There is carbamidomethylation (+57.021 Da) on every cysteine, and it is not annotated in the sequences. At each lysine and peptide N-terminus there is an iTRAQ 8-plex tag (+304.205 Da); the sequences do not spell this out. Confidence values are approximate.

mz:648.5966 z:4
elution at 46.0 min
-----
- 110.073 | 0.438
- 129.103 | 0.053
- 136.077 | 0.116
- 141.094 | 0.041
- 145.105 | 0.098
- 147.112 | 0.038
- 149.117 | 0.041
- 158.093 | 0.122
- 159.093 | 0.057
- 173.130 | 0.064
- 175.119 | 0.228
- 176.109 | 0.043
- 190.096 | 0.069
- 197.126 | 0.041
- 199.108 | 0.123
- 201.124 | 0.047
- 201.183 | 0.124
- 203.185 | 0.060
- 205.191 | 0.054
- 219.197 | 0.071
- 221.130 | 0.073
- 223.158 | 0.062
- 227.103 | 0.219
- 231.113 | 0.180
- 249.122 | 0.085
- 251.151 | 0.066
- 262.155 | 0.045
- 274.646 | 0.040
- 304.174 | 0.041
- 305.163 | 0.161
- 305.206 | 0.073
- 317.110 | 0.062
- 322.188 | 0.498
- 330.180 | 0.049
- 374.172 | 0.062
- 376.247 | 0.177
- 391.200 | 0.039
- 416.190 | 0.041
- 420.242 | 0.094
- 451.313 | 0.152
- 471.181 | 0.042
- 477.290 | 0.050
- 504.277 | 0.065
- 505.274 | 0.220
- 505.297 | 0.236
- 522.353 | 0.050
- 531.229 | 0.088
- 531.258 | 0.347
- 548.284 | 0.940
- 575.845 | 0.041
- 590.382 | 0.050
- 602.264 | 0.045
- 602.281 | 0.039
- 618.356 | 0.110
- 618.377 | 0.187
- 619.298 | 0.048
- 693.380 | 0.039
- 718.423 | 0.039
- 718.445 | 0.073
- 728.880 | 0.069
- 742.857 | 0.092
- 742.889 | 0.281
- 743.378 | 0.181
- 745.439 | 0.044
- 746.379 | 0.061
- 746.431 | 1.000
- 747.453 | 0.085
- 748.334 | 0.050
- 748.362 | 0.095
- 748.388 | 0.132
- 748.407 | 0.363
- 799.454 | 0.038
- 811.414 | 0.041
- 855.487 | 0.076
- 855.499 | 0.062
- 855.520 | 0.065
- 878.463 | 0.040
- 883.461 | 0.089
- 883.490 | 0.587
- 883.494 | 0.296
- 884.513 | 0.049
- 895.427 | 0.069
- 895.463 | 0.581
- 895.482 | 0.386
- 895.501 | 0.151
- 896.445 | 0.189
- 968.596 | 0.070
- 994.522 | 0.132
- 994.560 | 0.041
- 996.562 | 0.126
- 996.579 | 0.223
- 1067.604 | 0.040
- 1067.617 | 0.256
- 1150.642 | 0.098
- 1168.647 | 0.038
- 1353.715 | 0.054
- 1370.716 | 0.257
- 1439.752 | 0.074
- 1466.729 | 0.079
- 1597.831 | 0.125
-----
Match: AELQHIATSDNLVFTVPEFR
Estimated probability: 99%
Modifications: only the fixed ones; Chemical formula: C110[13C]7H183N30[15N]O35; Share of listed intensity explained: 62%; Bonds covered: 16 of 19; Organism: Felis catus; Neutral mass: 2590.357 Da
Peak assignments: 110.073 [H immonium], 158.093 [y1-NH3], 173.130 [int TV-CO], 175.119 [y1], 199.108 [int PE-CO], 201.124 [int TV], 221.130 [int FT-CO], 223.158 [int HI-CO], 227.103 [int PE], 231.113 [int FT-H2O], 249.122 [int FT], 251.151 [int HI], 274.646 [y4++], 304.174 [y2-H2O], 305.163 [y2-NH3], 317.110 [int SDN], 322.188 [y2], 374.172 [int PEF], 376.247 [b1], 477.290 [a2], 505.297 [b2], 531.258 [y4-NH3], 548.284 [y4], 590.382 [a3], 618.377 [b3], 718.445 [a4], 742.889 [b11++], 746.431 [b4], 748.407 [y6], 855.499 [a5], 883.494 [b5], 895.463 [y7], 994.522 [y8], 996.579 [b6], 1067.617 [b7], 1150.642 [b8-H2O], 1168.647 [b8], 1353.715 [b10-NH3], 1370.716 [b10], 1466.729 [b11-H2O], 1597.831 [b12]

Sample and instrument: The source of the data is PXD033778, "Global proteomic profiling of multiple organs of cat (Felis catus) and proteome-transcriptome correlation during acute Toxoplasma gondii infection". Biological source: Felis catus. Sample conditions: time: 7 days post-infection. The digesting enzyme was trypsin. MS used: TripleTOF 5600.